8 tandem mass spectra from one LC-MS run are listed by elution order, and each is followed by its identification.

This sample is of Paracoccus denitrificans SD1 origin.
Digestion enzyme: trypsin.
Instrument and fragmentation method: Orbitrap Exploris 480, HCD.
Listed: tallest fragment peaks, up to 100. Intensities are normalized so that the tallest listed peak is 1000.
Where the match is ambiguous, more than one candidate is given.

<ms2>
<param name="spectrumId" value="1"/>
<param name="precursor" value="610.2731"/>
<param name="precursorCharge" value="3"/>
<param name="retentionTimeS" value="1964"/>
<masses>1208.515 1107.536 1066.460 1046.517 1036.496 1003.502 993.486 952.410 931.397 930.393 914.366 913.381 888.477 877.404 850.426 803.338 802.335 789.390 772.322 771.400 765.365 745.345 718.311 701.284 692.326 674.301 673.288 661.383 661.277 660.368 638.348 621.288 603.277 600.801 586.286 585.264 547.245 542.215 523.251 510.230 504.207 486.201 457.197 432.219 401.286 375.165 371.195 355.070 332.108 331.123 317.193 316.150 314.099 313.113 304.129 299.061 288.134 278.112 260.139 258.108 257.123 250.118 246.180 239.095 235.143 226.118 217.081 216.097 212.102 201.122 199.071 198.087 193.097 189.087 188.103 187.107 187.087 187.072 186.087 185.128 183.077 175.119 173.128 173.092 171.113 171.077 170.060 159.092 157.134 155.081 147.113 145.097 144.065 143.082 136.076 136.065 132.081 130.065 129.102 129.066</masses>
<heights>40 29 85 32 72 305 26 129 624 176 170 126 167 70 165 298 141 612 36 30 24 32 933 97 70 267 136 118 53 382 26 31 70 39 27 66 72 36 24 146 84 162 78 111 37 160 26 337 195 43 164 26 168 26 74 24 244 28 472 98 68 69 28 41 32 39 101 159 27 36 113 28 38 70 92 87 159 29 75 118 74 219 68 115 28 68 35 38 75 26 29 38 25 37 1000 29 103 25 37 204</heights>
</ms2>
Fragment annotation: y1 +R = 175.119 | y3 +AA = 317.193 | y4 +D = 432.219 | y5 +D = 547.245 | y7 +GN = 718.311 | y9 +YA = 952.410 | y10 +N = 1066.460 | b3 +EAG = 258.108 | b6 +YTV = 621.288 | b7 +A = 692.326 | b9 +AN = 877.404 | y7-NH3 = 701.284 | y8-NH3 = 772.322 | b2-H2O = 183.077 | b5-H2O = 504.207 | b6-H2O = 603.277 | b8-H2O = 745.345 | a2 = 173.092 | internal AAN = 257.123 | immonium Y = 136.076
Candidate peptides:
1. EAGYTVAANYAGNDDAAR	near certain
Modified residues: none
Theoretical neutral mass: 1827.8024 Da
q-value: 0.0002
Protein: Acetoacetyl-CoA reductase (phaB, P50204)
Taxon: Paracoccus denitrificans
Measured neutral mass: 1827.797 Da
Order taken from the database: E1-G3, Y4-V6, Y10-A11, G12-N13

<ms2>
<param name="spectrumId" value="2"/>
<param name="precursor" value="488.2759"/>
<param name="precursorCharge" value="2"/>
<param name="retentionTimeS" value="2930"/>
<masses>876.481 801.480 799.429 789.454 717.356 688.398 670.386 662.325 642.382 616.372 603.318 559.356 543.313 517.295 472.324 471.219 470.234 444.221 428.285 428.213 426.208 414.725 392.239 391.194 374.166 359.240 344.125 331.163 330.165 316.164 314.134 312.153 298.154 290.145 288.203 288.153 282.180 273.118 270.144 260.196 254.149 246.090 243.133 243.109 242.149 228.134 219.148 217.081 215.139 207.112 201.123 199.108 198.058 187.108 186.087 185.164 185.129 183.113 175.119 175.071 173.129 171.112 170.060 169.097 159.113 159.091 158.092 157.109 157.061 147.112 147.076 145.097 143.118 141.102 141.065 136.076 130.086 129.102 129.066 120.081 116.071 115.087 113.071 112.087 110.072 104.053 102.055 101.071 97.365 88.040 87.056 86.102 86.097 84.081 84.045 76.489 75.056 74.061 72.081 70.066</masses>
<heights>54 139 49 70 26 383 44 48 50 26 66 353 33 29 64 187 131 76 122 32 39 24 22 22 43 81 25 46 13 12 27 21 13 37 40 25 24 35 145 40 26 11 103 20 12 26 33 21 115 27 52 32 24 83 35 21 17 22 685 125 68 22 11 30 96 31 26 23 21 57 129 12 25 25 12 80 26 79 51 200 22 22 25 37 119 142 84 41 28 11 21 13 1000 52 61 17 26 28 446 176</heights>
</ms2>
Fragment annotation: y1 +R = 175.119 | y2 +L = 288.203 | y3 +A = 359.240 | y4 +L = 472.324 | y5 +S = 559.356 | y6 +E = 688.398 | y7 +L = 801.480 | b2 +SS = 175.071 | b3 +L = 288.153 | y1-H2O = 157.109 | y1-NH3 = 158.092 | y6-H2O = 670.386 | y7-H2O^2 = 392.239 | b2-H2O = 157.061 | b3-H2O = 270.144 | a2 = 147.076 | internal SL-CO = 173.129 | internal SL-H2O = 183.113 | internal LA = 185.129 | internal SL = 201.123 | internal LE-CO = 215.139 | internal ES = 217.081 | internal LE = 243.133 | internal SLE-H2O = 312.153 | internal SLE = 330.165 | immonium E-H2O = 84.045 | immonium L/I = 86.097 | immonium E = 102.055 | immonium R-NH3 = 112.087
Candidate peptides:
1. SSLESLALR	near certain
Modified residues: none
Theoretical neutral mass: 974.5397 Da
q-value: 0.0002
Protein: Transcriptional regulator, GntR family (Pden_1431, A1B1Y8)
Taxon: Paracoccus denitrificans
Measured neutral mass: 974.537 Da
Order taken from the database: none
Probably mixed in: VSFVDPAIK (2+), giving y1 = 147.112 | b2 = 187.108 | y2 = 260.196 | y4 = 428.285 | y5 = 543.313 | y6 = 642.382 | y7 = 789.454 | y8 = 876.481

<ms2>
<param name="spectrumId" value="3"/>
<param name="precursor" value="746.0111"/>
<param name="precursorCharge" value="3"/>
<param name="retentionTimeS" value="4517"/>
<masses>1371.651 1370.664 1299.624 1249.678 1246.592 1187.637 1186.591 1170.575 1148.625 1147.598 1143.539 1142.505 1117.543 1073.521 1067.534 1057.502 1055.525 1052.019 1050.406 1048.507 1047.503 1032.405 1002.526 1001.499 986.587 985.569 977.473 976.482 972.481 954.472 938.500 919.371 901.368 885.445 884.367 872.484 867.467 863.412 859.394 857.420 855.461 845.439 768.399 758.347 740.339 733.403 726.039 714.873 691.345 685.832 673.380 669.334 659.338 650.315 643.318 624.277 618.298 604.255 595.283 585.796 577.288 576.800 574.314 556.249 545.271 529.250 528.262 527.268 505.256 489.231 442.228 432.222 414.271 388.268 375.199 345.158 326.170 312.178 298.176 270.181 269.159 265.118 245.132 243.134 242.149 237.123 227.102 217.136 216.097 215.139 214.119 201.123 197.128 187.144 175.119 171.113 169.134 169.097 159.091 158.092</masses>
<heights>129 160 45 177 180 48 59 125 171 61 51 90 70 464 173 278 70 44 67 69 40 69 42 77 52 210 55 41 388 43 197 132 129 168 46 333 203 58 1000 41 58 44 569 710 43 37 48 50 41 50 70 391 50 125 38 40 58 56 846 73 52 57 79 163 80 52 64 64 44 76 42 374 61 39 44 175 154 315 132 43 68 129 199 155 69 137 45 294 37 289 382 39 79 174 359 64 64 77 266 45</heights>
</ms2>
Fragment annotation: y1 +R = 175.119 | y3 +AE = 375.199 | y4 +G = 432.222 | y5 +Y = 595.283 | y6 +Y = 758.347 | y7 +T = 859.394 | y8 +L = 972.481 | y9 +T = 1073.521 | y10 +L = 1186.591 | y11^2 +M = 659.338 | b3 +AAA = 214.119 | b4 +M = 345.158 | b6 +MQ = 604.255 | b10 = 919.371 | b11 +M = 1050.406 | y1-NH3 = 158.092 | y8-H2O = 954.472 | y9-H2O = 1055.525 | y9-H2O^2 = 528.262 | y11-H2O = 1299.624 | y11-H2O^2 = 650.315 | b10-H2O = 901.368 | b11-H2O = 1032.405 | parent-NH3^3 = 740.339 | internal LT-CO = 187.144 | internal LT-H2O = 197.128 | internal LT = 215.139 | internal ML-CO = 217.136 | internal TY-CO = 237.123 | internal ML = 245.132 | internal TY = 265.118
Candidate peptides:
1. AAAMMQNGGSMLTLTYYGAER	near certain
Modified residues: none
Theoretical neutral mass: 2235.0122 Da
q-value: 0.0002
Protein: Enoyl-[acyl-carrier-protein] reductase [NADH] (Pden_0857, A1B0C5)
Taxon: Paracoccus denitrificans
Measured neutral mass: 2235.011 Da
Order taken from the database: M5-Q6, N7-S10, A19-E20

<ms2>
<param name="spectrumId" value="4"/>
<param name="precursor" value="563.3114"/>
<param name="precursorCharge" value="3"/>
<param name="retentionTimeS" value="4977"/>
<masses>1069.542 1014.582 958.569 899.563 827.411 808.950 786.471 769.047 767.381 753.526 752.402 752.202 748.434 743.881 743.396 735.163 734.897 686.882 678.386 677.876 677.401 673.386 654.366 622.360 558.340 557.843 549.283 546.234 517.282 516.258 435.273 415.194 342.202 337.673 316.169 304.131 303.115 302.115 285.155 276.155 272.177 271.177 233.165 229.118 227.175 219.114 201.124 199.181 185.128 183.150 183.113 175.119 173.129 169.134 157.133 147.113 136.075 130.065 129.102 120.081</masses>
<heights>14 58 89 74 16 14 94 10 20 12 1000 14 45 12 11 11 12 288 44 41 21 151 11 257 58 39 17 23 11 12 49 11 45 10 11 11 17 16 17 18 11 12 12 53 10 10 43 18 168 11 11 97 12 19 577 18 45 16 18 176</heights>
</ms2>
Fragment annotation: y1 +R = 175.119 | y3 +FL = 435.273 | y5 +LE = 677.401 | y6 +A = 748.434 | y8 +PI = 958.569 | y9^2 +R = 557.843 | y10^2 +E = 622.360 | y11^2 +E = 686.882 | y12^2 +M = 752.402 | y13^2 +I = 808.950 | b2 +AI = 185.128 | b3 +M = 316.169 | b7 = 827.411 | y2-NH3 = 271.177 | y11-H2O^2 = 677.876 | y12-H2O^2 = 743.396 | y12-NH3^2 = 743.881 | a2 = 157.133 | internal EER = 415.194 | internal MEER = 546.234 | immonium F = 120.081
Candidate peptides:
1. AIMEERPIALEFLR	near certain
Modified residues: none
Theoretical neutral mass: 1686.9127 Da
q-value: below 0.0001
Protein: Transcriptional regulator, TetR family (Pden_4630, A1BAZ9)
Taxon: Paracoccus denitrificans
Measured neutral mass: 1686.912 Da
Order taken from the database: L10-E11, F12-L13

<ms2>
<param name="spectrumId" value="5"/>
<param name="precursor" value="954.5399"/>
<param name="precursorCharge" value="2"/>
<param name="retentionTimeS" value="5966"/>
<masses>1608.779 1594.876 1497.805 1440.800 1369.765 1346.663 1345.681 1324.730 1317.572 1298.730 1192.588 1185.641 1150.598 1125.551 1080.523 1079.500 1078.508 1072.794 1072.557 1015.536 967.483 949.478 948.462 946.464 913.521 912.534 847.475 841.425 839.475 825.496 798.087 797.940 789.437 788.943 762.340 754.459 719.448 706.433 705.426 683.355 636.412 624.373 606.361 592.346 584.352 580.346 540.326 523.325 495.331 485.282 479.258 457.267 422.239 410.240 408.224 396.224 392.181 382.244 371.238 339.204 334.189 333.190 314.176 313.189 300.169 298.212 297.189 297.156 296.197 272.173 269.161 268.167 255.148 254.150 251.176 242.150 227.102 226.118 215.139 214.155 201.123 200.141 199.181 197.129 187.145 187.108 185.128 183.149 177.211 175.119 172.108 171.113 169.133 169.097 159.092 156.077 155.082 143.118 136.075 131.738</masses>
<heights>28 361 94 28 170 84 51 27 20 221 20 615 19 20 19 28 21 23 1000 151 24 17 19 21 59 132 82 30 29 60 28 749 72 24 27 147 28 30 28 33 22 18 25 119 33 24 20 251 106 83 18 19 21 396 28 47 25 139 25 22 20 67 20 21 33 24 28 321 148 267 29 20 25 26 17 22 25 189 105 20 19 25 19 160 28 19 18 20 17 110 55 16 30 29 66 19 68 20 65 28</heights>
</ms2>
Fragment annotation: y1 +R = 175.119 | y2 +P = 272.173 | y3 +V = 371.238 | y4 +N = 485.282 | y5 +V = 584.352 | y7 +GL = 754.459 | y8 +A = 825.496 | y9 +S = 912.534 | y10 +C = 1015.536 | y11 +G = 1072.557 | y12 +L = 1185.641 | y13 +L = 1298.730 | y14 +A = 1369.765 | y15 +A = 1440.800 | y17 +PG = 1594.876 | y17^2 = 797.940 | y18^2 +V = 847.475 | b2 +LT = 215.139 | b15 = 1324.730 | y2-NH3 = 255.148 | y17-H2O^2 = 788.943 | b2-H2O = 197.129 | b3-H2O = 296.197 | b7-H2O = 592.346 | b8-H2O = 705.426 | a2 = 187.145 | internal LG-CO = 143.118 | internal PG = 155.082 | internal LG = 171.113 | internal AL = 185.128 | internal TV = 201.123 | internal PGA = 226.118 | internal AGL = 242.150 | internal VPG = 254.150 | internal PGAA = 297.156 | internal ALL = 298.212 | internal VNV = 313.189 | internal VNVP = 410.240 | internal PGAALL = 523.325
Candidate peptides:
1. LTVPGAALLGCSAGLVNVPR	very likely
Protein: Electron transfer flavoprotein-ubiquinone oxidoreductase (Pden_0425, A1AZ45)
Taxon: Paracoccus denitrificans
Measured neutral mass: 1907.065 Da

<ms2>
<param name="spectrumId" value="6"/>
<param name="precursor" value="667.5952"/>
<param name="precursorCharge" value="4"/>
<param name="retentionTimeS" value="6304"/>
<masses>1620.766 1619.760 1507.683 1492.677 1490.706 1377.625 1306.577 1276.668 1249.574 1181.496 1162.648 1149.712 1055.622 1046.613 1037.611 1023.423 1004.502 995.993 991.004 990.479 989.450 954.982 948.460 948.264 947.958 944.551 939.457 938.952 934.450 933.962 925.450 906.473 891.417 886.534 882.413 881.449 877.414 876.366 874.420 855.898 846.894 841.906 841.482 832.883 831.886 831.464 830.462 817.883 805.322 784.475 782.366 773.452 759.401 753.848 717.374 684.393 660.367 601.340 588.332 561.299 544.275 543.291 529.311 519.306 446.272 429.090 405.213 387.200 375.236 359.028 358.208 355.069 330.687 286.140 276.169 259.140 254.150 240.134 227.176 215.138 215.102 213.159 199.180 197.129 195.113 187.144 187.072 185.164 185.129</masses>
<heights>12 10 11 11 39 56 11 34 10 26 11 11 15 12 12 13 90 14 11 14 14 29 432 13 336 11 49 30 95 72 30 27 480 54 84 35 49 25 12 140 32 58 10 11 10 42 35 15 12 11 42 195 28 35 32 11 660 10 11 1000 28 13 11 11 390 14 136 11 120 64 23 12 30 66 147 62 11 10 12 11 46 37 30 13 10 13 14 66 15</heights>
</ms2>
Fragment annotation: y3 +VTR = 375.236 | y4 +A = 446.272 | y5 +D = 561.299 | y6 +V = 660.367 | y6^2 = 330.687 | y7 +L = 773.452 | y8 +L = 886.534 | y17^2 = 881.449 | y18^2 +F = 954.982 | b2 +FK = 276.169 | b3 +E = 405.213 | b7 = 759.401 | b8 +F = 906.473 | b14^2 = 753.848 | b15^2 +G = 782.366 | b16^2 +F = 855.898 | b17^2 +A = 891.417 | b18^2 +L = 947.958 | b19^2 +L = 1004.502 | y3-NH3 = 358.208 | y5-H2O = 543.291 | y5-NH3 = 544.275 | b2-NH3 = 259.140 | b3-H2O = 387.200 | b16-H2O^2 = 846.894 | b17-H2O^2 = 882.413 | b18-H2O^2 = 938.952 | b19-NH3^2 = 995.993 | internal AL = 185.129 | internal LV-CO = 185.164 | internal DA = 187.072 | internal PV = 197.129 | internal LL-CO = 199.180 | internal LV = 213.159 | internal VD = 215.102 | internal LL = 227.176 | internal PVG = 254.150 | internal VDA = 286.140 | b18-H2O^2+i = 939.457 | b18^2+i = 948.460
Candidate peptides:
1. FKEPVGTFGGYAHDGFALLVDAVTR	near certain
Modified residues: none
Theoretical neutral mass: 2666.3493 Da
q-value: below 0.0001
Protein: Amino acid/amide ABC transporter substrate-binding protein, HAAT family (Pden_4797, A1BBG4)
Taxon: Paracoccus denitrificans
Measured neutral mass: 2666.352 Da
Order taken from the database: F1-K2, P4-T7, G9-D14, V23-R25

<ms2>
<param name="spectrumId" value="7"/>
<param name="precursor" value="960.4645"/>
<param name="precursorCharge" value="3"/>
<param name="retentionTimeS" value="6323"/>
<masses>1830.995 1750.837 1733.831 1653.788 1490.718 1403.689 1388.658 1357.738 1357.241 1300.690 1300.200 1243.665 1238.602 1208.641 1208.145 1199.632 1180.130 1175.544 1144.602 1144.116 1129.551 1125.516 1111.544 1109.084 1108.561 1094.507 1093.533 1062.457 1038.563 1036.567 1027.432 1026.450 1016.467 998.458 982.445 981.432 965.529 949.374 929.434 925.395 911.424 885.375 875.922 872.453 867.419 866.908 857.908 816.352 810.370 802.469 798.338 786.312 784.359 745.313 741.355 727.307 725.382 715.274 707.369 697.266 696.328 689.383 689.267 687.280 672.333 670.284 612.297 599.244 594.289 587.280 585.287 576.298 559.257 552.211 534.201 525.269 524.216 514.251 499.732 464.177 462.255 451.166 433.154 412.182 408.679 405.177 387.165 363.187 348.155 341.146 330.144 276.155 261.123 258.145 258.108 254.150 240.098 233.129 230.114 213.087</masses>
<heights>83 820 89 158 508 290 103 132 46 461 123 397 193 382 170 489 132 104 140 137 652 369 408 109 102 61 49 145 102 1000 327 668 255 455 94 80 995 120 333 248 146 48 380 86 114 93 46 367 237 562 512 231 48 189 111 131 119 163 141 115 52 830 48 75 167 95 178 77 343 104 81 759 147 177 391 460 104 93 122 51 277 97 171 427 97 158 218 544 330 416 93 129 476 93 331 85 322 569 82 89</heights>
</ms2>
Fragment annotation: y2 +EK = 276.155 | y3 +S = 363.187 | y4 +V = 462.255 | y5 +N = 576.298 | y6 +L = 689.383 | y7 +L = 802.469 | y8 +Y = 965.529 | y9 +A = 1036.567 | y10 +Y = 1199.632 | y12 +CT = 1403.689 | y13 +S = 1490.718 | y14 +Y = 1653.788 | y15 +P = 1750.837 | y15^2 = 875.922 | b2 +EQ = 258.108 | b3 +F = 405.177 | b6 +PDQ = 745.313 | b7 +A = 816.352 | b8 +I = 929.434 | b9 +S = 1016.467 | b10 +I = 1129.551 | y2-H2O = 258.145 | y15-H2O^2 = 866.908 | b2-H2O = 240.098 | b3-H2O = 387.165 | b5-H2O = 599.244 | b6-H2O = 727.307 | b7-H2O = 798.338 | b8-H2O = 911.424 | b9-H2O = 998.458 | b10-H2O = 1111.544 | a2 = 230.114 | internal PD = 213.087 | internal PY-CO = 233.129 | internal PY = 261.123 | internal PYS-H2O = 330.144 | internal PDQ = 341.146 | internal PYS = 348.155 | internal PDQA = 412.182 | internal PYSC = 451.166 | internal PDQAI = 525.269 | internal PYSCT = 552.211 | internal PDQAIS = 612.297 | internal PYSCTY = 715.274
Candidate peptides:
1. EQFPDQAISIPYSCTYAYLLNVSEK	very likely
Measured neutral mass: 2878.372 Da

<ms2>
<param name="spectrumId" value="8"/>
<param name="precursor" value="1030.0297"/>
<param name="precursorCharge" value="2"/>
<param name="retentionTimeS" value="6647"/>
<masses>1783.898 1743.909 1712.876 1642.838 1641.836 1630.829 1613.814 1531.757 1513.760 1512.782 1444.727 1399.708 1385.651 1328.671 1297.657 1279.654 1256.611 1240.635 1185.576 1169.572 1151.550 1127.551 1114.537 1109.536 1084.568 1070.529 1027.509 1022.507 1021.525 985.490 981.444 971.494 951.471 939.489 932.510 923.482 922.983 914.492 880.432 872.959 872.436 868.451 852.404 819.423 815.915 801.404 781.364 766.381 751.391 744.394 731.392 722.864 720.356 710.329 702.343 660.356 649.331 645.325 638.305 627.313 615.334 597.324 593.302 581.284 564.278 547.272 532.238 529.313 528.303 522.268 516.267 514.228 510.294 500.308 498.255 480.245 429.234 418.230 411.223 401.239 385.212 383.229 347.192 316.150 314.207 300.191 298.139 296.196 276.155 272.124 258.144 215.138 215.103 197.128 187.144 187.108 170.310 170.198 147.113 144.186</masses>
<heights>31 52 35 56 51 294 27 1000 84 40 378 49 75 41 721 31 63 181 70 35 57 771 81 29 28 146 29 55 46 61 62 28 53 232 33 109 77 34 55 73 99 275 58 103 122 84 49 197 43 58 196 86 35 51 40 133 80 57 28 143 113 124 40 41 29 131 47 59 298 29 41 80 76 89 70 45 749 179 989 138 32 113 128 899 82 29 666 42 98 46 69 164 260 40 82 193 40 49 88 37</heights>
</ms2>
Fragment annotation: y1 +K = 147.113 | y2 +E = 276.155 | y3 +A = 347.192 | y4 +A = 418.230 | y5 +E = 547.272 | y6 +L = 660.356 | y7 +A = 731.392 | y8 +H = 868.451 | y9 +A = 939.489 | y10 +M = 1070.529 | y11 +G = 1127.551 | y11^2 = 564.278 | y12 +I = 1240.635 | y13 +G = 1297.657 | y13^2 = 649.331 | y14 +F = 1444.727 | y14^2 = 722.864 | y15 +S = 1531.757 | y15^2 = 766.381 | y16 +V = 1630.829 | y16^2 = 815.915 | y17 +L = 1743.909 | y18^2 +T = 922.983 | b2 +DV = 215.103 | b3 +T = 316.150 | b4 +L = 429.234 | b5 +V = 528.303 | b6 +S = 615.334 | b8 +FG = 819.423 | b9 +I = 932.510 | b13 = 1328.671 | b14 +A = 1399.708 | b15 +L = 1512.782 | b16 +E = 1641.836 | b17 +A = 1712.876 | b18 +A = 1783.898 | y2-H2O = 258.144 | y11-H2O = 1109.536 | y13-H2O = 1279.654 | b3-H2O = 298.139 | b4-H2O = 411.223 | b5-H2O = 510.294 | b6-H2O = 597.324 | b7-H2O = 744.394 | b9-H2O = 914.492 | a2 = 187.108 | a4 = 401.239 | a5 = 500.308 | parent-NH3^2 = 1021.525 | internal TL-CO = 187.144 | internal TL-H2O = 197.128 | internal TL = 215.138 | internal EAA = 272.124 | internal VTL-H2O = 296.196 | internal LVS = 300.191 | internal VTL = 314.207 | y18^2+i = 923.482 | b16+i = 1642.838
Candidate peptides:
1. DVTLVSFGIGMAHALEAAEK	near certain
Modified residues: none
Theoretical neutral mass: 2058.0456 Da
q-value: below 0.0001
Protein: Pyruvate dehydrogenase E1 component subunit beta (Pden_3891, A1B8W3)
Taxon: Paracoccus denitrificans
Measured neutral mass: 2058.045 Da
Order taken from the database: D1-V2